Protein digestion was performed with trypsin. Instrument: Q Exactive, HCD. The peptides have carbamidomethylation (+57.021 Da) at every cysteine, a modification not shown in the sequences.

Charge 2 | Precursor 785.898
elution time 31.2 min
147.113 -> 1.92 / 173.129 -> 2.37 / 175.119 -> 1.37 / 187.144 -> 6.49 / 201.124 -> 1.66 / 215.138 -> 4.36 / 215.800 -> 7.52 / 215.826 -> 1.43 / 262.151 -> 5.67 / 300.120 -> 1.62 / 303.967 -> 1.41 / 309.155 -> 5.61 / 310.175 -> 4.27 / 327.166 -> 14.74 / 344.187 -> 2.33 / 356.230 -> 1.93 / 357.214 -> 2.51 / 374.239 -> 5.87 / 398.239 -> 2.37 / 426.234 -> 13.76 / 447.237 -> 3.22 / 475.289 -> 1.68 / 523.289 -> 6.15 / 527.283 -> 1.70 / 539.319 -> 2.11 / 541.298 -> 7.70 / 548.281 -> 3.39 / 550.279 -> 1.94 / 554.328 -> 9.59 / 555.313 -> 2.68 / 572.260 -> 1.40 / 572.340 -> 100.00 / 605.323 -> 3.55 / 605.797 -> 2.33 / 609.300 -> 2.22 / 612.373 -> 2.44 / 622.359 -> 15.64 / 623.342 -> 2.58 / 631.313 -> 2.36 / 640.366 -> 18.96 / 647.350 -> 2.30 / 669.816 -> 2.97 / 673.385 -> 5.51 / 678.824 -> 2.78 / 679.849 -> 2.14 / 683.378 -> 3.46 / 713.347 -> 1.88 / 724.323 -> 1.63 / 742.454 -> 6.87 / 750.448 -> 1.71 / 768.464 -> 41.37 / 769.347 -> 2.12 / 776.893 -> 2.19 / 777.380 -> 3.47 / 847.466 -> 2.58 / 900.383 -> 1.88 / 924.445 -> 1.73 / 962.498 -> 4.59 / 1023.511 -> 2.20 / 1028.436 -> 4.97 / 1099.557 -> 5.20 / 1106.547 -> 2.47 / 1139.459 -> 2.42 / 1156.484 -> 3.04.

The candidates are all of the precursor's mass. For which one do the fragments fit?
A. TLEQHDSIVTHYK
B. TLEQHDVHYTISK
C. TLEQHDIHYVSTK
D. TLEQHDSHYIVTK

TLEQHDSIVTHYK, listed as A. Per candidate, the matched b and y ions number 17 for A, 10 for B, 10 for C and 10 for D.

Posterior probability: 99%
Annotated peaks:
- y1, 147.113
- y2, 310.175
- y3, 447.237
- y4, 548.281
- y5, 647.350
- y7, 847.466
- y8, 962.498
- y9, 1099.557
- y9^2, 550.279
- y11^2, 678.824
- b2, 215.138
- b3, 344.187
- b5, 609.300
- b6, 724.323
- b8, 924.445
- b9, 1023.511
- b11^2, 631.313
- y10-17^2, 605.797
- y11-18^2, 669.816
- b10-18, 1106.547
- a2, 187.144
- precursor-18^2, 776.893
- precursor-17^2, 777.380